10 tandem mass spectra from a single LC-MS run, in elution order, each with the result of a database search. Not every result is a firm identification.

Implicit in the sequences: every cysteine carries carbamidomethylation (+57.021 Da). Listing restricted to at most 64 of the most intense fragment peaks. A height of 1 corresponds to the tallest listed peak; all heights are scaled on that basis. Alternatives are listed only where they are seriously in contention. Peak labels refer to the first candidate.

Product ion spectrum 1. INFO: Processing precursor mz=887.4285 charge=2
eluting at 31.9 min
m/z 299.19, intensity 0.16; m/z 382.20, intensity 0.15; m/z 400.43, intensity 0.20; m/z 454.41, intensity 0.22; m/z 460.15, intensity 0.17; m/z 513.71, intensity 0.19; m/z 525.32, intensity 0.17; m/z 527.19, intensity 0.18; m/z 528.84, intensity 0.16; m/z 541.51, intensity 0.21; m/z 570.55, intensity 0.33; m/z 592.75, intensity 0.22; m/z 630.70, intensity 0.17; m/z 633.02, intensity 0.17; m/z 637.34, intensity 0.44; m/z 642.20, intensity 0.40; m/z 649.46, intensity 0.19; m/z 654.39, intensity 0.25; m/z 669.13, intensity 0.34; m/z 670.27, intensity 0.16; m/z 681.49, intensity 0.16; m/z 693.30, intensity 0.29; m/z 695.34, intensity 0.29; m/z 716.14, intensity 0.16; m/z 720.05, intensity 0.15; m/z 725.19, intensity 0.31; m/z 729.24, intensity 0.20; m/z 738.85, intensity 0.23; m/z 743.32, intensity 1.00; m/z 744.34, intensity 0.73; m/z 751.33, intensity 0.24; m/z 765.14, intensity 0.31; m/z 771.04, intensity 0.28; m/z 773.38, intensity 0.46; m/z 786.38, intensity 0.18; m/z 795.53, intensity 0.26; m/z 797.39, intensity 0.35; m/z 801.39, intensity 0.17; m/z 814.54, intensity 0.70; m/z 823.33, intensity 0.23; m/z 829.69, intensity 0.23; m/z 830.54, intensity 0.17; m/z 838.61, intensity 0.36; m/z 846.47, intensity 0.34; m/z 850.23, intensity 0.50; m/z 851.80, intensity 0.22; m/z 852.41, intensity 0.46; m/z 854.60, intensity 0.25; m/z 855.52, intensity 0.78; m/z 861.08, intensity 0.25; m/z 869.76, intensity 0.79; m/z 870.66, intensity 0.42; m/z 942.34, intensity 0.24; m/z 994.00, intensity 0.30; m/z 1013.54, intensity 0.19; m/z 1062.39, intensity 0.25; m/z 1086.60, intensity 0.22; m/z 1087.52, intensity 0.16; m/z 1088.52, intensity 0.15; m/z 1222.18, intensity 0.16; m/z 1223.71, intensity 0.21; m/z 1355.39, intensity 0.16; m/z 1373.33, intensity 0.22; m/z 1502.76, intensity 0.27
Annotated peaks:
m/z 400.43: y(3) +QPR
m/z 743.32: y(6) +PM[Oxidation]V
m/z 814.54: y(7) +A
m/z 1086.60: y(10) +SGQ
m/z 382.20: y(3)-H2O
m/z 1013.54: b(12)-NH3
m/z 942.34: y(8) or b(11)-NH3
m/z 1087.52: y(10) isotope
Peptide call: EEGAAGTASGQAPM[Oxidation]VQPR at M+1 (fair)

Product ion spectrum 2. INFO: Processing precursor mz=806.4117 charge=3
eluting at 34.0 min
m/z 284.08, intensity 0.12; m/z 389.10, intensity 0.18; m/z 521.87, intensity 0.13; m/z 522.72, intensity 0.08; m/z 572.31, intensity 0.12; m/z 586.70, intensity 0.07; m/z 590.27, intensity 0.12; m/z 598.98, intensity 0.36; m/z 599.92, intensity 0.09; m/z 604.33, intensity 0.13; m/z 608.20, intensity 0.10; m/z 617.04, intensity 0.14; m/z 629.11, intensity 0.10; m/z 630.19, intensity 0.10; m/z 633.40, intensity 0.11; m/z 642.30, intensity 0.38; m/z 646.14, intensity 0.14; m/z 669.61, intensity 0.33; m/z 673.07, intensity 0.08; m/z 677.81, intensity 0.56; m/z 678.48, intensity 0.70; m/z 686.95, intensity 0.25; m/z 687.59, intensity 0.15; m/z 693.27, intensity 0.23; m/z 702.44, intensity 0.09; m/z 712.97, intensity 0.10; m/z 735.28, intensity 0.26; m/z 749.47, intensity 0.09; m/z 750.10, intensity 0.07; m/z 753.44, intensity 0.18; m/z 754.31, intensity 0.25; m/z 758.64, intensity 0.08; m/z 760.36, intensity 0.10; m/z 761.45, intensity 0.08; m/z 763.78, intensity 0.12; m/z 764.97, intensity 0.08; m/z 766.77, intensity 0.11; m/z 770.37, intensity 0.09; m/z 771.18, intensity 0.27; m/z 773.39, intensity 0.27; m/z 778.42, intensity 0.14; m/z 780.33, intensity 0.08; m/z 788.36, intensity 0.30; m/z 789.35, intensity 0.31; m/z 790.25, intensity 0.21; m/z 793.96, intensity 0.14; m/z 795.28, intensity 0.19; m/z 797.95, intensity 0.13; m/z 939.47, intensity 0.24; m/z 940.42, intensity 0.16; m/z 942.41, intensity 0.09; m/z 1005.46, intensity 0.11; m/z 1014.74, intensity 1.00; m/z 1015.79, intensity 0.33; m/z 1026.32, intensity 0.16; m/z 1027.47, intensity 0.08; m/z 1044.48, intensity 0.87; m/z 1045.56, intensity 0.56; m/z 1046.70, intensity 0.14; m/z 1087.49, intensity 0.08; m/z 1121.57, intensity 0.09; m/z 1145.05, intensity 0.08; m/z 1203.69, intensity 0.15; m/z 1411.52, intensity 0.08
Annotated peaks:
m/z 389.10: y(4)
m/z 633.40: y(6) +DE
m/z 1044.48: y(10)
m/z 702.44: b(8)
m/z 521.87: b(12) 2+
m/z 572.31: b(13) 2+ +T
m/z 608.20: b(14) 2+ +A
m/z 686.95: b(16) 2+ +SA
m/z 735.28: b(17) 2+ +P
m/z 1014.74: b(22) 2+
m/z 598.98: b(14)-H2O 2+
m/z 642.30: b(15)-H2O 2+
m/z 677.81: b(16)-H2O 2+
m/z 1045.56: y(10) isotope
Peptide call: STAAAKATPATATASAPSVKDEPDAS at M+1 (good)
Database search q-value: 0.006

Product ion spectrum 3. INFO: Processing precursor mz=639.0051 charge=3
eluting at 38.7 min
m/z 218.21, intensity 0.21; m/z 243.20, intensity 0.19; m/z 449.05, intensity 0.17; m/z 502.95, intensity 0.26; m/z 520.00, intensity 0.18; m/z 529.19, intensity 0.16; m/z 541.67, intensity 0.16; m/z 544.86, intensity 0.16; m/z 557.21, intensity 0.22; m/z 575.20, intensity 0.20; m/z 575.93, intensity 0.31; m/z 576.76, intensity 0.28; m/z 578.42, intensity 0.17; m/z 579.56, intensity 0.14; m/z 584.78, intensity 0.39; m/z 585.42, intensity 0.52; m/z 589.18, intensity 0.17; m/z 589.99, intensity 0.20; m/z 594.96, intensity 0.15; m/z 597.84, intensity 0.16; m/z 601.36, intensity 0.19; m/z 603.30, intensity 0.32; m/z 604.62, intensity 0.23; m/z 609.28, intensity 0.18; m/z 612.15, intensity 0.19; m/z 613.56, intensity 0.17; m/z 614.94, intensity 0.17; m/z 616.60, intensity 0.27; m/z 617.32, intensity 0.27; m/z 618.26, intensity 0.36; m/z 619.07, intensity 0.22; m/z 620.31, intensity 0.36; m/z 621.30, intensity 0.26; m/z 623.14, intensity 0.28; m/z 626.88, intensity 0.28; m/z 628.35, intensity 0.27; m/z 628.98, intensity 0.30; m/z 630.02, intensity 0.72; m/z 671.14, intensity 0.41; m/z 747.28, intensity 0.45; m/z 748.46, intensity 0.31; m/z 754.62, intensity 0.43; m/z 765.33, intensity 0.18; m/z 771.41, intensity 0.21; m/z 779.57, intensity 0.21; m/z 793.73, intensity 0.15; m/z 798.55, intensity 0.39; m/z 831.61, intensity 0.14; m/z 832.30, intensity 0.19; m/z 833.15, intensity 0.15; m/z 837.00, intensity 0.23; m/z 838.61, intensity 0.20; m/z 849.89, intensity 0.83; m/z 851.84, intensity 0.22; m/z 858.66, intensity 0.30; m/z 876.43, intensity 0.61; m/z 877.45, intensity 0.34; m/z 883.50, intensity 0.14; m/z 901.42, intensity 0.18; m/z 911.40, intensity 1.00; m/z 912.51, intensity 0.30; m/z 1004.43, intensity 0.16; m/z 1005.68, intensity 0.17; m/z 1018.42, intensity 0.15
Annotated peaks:
m/z 218.21: y(2) +AK
m/z 575.20: y(5) +EVE
m/z 747.28: y(7) +GD
m/z 876.43: y(8) +E
m/z 1004.43: y(9) +K
m/z 502.95: y(9) 2+
m/z 609.28: y(11) 2+ +VL
m/z 779.57: y(14) 2+ +ARN
m/z 837.00: y(15) 2+ +D
m/z 243.20: b(2) +VE[Methyl]
m/z 585.42: b(5) +DAR
m/z 798.55: b(7) +NV
m/z 911.40: b(8) +L
m/z 584.78: b(10) 2+ +KE
m/z 613.56: b(11) 2+ +G
m/z 671.14: b(12) 2+ +D
m/z 849.89: b(15) 2+ +EVE
m/z 877.45: y(8) isotope
m/z 912.51: b(8) isotope
Peptide call: VE[Methyl]DARNVLKEGDEVEAK (fair)

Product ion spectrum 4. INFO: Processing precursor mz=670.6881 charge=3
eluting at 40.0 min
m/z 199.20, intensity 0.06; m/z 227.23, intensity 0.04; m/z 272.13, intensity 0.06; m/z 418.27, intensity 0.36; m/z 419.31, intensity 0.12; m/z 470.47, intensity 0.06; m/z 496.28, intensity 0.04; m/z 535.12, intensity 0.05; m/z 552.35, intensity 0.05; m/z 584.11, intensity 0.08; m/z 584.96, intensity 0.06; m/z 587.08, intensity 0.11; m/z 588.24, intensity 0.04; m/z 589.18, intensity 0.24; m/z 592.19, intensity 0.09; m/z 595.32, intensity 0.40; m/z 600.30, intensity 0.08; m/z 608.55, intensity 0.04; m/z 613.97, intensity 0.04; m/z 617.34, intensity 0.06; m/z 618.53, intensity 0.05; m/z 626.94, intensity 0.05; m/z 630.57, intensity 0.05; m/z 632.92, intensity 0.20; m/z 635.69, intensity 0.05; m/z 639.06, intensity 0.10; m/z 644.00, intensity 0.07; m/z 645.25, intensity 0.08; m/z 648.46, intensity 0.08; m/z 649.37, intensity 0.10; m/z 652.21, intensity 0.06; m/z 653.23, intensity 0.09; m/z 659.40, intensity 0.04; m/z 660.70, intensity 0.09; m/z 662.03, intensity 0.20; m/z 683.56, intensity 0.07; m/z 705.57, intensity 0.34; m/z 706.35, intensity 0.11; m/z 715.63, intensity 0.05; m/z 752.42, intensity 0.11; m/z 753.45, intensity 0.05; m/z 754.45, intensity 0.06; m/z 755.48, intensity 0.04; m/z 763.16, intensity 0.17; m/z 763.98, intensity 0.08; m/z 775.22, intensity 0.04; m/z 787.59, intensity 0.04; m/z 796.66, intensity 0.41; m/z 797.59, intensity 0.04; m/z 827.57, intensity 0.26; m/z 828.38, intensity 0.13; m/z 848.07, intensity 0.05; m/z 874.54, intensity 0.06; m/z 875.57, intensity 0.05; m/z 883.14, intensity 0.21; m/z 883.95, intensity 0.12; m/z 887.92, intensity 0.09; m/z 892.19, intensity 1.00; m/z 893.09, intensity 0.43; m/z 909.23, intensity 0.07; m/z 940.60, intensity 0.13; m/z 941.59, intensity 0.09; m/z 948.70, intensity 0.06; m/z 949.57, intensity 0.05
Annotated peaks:
m/z 418.27: y(3) +WGR
m/z 648.46: y(10) 2+
m/z 705.57: y(12) 2+ +GG
m/z 763.16: y(13) 2+ +D
m/z 827.57: y(14) 2+ +E
m/z 892.19: y(15) 2+ +E
m/z 595.32: y(15) 3+
m/z 948.70: y(16) 2+ +I
m/z 632.92: y(16) 3+
m/z 227.23: b(2) +LI
m/z 600.30: b(5) +EED
m/z 796.66: b(14) 2+
m/z 645.25: y(5)-NH3
m/z 883.14: y(15)-H2O 2+
m/z 199.20: a(2)
m/z 419.31: y(3) isotope
Peptide call: LIEEDGGKVHRLEDWGR at M+1 (firm)
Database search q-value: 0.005

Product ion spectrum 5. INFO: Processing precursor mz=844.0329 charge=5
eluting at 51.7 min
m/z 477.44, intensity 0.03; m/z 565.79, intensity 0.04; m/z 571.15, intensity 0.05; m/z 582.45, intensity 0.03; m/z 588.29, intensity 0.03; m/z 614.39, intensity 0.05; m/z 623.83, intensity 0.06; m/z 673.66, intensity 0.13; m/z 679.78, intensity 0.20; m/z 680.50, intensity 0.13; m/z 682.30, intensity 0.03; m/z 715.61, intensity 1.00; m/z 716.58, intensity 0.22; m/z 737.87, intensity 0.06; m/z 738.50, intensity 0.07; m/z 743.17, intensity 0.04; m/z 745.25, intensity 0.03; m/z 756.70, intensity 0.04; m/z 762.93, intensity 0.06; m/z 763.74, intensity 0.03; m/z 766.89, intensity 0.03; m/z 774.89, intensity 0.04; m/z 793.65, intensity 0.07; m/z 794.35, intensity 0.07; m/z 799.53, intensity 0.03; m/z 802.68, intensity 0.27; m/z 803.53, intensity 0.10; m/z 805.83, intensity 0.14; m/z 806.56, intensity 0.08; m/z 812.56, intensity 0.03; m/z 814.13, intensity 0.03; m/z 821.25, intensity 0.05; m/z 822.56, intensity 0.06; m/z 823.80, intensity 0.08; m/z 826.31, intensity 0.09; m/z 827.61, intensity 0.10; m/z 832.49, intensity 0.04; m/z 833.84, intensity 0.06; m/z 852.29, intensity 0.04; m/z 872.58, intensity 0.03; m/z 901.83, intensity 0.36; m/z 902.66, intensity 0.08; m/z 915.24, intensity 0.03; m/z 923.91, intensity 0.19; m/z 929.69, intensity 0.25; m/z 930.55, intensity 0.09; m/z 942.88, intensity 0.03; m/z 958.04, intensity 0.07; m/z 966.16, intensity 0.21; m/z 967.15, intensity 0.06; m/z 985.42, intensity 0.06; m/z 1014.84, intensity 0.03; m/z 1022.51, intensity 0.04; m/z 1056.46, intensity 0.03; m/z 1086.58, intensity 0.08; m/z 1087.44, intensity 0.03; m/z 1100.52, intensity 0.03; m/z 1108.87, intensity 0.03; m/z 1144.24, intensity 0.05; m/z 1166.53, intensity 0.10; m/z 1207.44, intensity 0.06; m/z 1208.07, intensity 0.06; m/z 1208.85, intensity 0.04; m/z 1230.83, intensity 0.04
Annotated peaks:
m/z 822.56: y(7)
m/z 673.66: y(13) 2+
m/z 802.68: y(15) 2+ +EE
m/z 901.83: y(17) 2+ +VV
m/z 966.16: y(18) 2+ +E
m/z 1022.51: y(19) 2+ +L
m/z 1166.53: y(22) 2+ +DGD
m/z 929.69: y(26) 3+
m/z 679.78: b(12) 2+
m/z 715.61: b(13) 2+ +A
m/z 1086.58: b(20) 2+
m/z 826.31: b(6)-H2O
Peptide call: RM[Oxidation]QFQHATASALAPQTEDGDLEVVEEPQAGAVPVRPEPK at M+1 (good)
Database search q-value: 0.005

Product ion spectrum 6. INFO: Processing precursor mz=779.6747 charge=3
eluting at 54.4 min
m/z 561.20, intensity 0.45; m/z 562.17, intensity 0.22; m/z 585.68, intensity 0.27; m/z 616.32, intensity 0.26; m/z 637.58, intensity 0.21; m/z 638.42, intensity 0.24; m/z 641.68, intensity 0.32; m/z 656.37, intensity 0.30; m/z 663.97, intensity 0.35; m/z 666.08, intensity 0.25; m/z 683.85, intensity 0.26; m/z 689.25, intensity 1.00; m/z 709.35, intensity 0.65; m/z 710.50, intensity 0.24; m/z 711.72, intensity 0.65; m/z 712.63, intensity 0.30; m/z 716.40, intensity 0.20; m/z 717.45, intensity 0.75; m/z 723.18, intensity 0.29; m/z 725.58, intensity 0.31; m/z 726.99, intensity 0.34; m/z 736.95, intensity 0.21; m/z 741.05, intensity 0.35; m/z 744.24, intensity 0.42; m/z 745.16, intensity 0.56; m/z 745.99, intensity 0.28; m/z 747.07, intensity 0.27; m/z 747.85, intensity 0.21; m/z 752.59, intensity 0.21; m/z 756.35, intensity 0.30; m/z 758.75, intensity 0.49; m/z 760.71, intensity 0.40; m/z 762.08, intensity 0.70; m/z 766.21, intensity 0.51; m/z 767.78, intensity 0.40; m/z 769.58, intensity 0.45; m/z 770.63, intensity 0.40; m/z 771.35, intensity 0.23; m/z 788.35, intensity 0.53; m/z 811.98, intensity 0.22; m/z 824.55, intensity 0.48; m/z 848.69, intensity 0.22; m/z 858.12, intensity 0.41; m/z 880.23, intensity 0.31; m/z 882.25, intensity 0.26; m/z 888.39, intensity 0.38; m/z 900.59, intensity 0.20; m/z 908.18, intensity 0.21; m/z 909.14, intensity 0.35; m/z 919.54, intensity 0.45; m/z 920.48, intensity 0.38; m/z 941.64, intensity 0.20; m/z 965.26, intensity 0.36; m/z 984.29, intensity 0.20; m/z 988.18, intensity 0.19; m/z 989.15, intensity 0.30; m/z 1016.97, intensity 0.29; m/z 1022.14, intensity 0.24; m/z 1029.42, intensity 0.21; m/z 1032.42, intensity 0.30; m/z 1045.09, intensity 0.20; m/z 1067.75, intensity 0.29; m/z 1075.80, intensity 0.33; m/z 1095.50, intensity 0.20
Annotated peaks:
m/z 561.20: y(4)
m/z 689.25: y(5) +Q
m/z 788.35: y(6) +V
m/z 919.54: y(7) +M
m/z 726.99: y(11) 2+
m/z 616.32: b(12) 2+
m/z 709.35: b(13) 2+ +W
m/z 824.55: b(15) 2+ +MV
m/z 888.39: b(16) 2+ +Q
m/z 1016.97: b(18) 2+ +EQ
m/z 771.35: y(6)-NH3
m/z 562.17: y(4) isotope
Peptide call: M[Oxidation]GEVHDGAATMDWMVQEQER at M+1 (tentative); alternatively MGEVHDGAATM[Oxidation]DWMVQEQER at M+1 (tentative)
The peaks do not settle the modification site.

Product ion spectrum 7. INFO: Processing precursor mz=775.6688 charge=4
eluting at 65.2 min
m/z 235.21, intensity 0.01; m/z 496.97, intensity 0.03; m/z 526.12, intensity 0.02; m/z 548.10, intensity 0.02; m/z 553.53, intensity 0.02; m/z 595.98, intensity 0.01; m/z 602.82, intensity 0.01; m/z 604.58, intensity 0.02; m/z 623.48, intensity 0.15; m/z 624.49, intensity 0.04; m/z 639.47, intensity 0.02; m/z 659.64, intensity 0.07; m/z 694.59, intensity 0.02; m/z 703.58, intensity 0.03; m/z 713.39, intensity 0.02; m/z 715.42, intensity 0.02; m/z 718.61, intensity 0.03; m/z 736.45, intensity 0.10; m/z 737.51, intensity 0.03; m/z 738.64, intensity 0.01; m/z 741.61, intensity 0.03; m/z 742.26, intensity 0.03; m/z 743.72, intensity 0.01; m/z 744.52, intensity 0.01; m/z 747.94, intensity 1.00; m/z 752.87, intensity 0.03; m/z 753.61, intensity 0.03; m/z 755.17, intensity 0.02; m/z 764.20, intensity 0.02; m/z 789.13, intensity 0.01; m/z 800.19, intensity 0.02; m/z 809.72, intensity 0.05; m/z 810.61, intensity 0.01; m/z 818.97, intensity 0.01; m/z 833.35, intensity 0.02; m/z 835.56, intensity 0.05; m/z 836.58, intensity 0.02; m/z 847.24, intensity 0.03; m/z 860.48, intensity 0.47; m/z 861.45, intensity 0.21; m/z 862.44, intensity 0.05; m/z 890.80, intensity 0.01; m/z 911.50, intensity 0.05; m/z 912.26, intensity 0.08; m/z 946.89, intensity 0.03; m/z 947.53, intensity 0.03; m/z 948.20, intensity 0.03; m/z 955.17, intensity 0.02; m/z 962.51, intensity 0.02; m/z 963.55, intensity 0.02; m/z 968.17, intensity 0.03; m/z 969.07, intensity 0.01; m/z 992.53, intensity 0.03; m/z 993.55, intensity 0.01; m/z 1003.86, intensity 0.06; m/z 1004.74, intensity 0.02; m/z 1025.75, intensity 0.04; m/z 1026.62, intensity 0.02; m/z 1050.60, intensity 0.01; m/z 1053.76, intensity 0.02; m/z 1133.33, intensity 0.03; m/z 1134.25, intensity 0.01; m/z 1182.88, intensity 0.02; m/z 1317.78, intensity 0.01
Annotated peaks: none
Peptide call: unassigned

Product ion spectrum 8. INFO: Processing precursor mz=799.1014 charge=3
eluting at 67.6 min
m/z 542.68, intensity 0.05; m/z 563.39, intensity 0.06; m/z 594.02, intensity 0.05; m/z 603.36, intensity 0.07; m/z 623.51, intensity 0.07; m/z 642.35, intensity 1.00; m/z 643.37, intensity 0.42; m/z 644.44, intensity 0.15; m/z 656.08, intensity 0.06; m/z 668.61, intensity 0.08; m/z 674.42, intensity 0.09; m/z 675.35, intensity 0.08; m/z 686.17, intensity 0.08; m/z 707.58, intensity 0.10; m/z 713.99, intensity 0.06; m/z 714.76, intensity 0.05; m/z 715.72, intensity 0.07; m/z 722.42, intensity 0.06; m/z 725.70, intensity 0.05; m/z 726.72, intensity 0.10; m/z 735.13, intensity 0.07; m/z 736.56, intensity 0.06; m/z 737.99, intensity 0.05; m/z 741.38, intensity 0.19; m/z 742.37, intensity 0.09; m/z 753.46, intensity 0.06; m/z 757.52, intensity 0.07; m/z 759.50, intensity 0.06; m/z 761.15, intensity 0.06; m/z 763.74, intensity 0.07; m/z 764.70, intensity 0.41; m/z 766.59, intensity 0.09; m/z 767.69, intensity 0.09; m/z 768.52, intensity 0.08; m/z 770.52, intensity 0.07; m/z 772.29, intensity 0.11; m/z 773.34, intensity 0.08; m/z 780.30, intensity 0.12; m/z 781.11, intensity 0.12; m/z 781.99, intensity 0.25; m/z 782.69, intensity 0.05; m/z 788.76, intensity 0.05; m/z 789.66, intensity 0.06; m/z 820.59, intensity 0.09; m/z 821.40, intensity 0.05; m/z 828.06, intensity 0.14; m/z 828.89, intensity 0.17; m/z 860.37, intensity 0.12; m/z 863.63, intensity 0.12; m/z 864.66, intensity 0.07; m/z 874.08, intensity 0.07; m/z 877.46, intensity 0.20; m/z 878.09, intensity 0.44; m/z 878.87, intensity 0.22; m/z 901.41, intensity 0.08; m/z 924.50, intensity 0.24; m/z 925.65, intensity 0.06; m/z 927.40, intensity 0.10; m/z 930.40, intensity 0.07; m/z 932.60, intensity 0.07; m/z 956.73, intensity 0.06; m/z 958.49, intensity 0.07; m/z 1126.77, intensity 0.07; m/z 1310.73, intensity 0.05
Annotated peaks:
m/z 642.35: y(5)
m/z 927.40: y(8) +DAV
m/z 713.99: y(13) 2+
m/z 770.52: y(14) 2+ +L
m/z 1310.73: b(12)
m/z 877.46: b(17) 2+
m/z 741.38: y(6) or b(7)
m/z 828.06: y(15) 2+ or b(16) 2+
m/z 643.37: y(5) isotope
Peptide call: VAEEAKLDLVEISADAVPPVCR[Methyl] (speculative)

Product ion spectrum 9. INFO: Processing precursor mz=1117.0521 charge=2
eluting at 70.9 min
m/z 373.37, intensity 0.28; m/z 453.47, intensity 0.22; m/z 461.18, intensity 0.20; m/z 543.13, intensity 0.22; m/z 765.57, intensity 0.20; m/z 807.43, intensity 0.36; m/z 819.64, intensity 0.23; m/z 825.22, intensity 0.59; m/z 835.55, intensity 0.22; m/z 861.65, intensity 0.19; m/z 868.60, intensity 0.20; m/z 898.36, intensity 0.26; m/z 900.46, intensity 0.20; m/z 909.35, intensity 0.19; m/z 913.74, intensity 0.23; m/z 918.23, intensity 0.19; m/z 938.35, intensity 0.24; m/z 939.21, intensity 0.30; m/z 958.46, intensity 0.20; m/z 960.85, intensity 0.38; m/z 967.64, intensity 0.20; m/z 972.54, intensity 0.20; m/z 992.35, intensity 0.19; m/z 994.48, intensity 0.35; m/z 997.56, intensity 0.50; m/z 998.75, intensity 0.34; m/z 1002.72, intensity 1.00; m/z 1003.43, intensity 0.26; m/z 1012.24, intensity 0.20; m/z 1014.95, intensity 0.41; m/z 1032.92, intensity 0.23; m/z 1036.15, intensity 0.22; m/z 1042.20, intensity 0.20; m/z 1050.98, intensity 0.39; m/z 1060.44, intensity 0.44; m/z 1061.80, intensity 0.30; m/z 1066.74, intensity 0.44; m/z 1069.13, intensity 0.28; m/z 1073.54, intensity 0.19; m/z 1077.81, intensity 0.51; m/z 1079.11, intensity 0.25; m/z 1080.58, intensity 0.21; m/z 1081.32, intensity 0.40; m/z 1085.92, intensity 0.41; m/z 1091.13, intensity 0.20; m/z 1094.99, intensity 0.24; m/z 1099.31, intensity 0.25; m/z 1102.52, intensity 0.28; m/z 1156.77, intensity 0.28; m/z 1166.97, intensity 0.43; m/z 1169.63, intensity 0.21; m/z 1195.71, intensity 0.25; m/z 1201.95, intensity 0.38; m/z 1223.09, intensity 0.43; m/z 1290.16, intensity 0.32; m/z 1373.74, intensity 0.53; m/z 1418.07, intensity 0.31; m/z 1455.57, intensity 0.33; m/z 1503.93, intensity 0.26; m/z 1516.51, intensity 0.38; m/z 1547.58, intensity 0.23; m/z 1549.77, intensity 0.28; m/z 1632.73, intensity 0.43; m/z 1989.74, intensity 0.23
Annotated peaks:
m/z 373.37: y(3) +PTR
m/z 825.22: y(7)
m/z 938.35: y(8) +I
m/z 1156.77: y(10) +SM
m/z 1547.58: y(13) +MME
m/z 1081.32: y(19) 2+
m/z 765.57: y(13)-H2O 2+
Peptide call: AVITATQMMESMIHSPMPTR at M+1 (tentative); alternatively AVITATQ[Deamidated]MMESMIHSPMPTR (speculative)
The 1 Da shift has two readings: isotope or deamidation.

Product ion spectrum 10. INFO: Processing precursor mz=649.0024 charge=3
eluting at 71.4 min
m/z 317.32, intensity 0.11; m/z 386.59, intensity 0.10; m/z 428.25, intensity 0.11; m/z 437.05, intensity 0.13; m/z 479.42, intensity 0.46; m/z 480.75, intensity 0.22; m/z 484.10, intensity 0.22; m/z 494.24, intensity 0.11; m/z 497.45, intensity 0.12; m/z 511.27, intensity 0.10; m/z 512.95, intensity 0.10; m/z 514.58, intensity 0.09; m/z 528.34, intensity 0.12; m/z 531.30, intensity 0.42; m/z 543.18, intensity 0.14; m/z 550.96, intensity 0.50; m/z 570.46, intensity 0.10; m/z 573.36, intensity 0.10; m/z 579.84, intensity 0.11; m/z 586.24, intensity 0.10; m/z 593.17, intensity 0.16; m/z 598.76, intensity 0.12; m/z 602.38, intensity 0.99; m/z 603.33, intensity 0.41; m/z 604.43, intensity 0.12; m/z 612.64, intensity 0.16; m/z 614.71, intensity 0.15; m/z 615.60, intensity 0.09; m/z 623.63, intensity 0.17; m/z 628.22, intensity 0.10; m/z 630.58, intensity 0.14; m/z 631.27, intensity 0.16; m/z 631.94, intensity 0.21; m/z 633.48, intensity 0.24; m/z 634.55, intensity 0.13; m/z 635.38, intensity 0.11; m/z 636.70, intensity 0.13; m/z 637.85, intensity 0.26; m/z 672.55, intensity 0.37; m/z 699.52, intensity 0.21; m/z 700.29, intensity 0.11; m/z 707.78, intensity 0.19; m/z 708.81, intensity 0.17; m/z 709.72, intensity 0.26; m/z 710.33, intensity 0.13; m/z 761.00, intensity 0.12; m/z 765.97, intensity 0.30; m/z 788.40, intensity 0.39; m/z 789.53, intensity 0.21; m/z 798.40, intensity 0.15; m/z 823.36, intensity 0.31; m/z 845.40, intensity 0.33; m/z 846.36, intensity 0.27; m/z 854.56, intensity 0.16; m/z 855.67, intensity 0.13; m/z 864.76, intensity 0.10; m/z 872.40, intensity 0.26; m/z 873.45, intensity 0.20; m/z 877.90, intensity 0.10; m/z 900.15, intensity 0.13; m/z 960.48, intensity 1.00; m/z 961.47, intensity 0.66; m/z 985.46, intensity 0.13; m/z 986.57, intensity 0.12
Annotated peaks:
m/z 317.32: y(3) +VAK
m/z 531.30: y(5) +DV
m/z 602.38: y(6) +A
m/z 788.40: y(7) +W
m/z 845.40: y(8) +G
m/z 960.48: y(9) +D
m/z 480.75: y(9) 2+
m/z 823.36: y(15) 2+
m/z 872.40: b(8)
m/z 985.46: b(9) +I
m/z 550.96: b(10) 2+ +D
m/z 672.55: b(12) 2+ +GW
m/z 707.78: b(13) 2+ +A
m/z 900.15: b(17) 2+
m/z 603.33: y(6) isotope
m/z 789.53: y(7) isotope
m/z 961.47: y(9) isotope
Peptide call: N[Deamidated]GQNLDKTIDGWADVVAK (tentative); alternatively NGQN[Deamidated]LDKTIDGWADVVAK (speculative); alternatively NGQ[Deamidated]NLDKTIDGWADVVAK (speculative)
The peaks do not settle the modification site.

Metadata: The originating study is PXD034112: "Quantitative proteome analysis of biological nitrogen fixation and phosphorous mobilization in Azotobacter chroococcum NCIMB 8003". The protease used was trypsin. Fragmentation was carried out by CID, with Orbitrap Fusion as the instrument. MS2 resolution: low (0.5 m/z tolerance).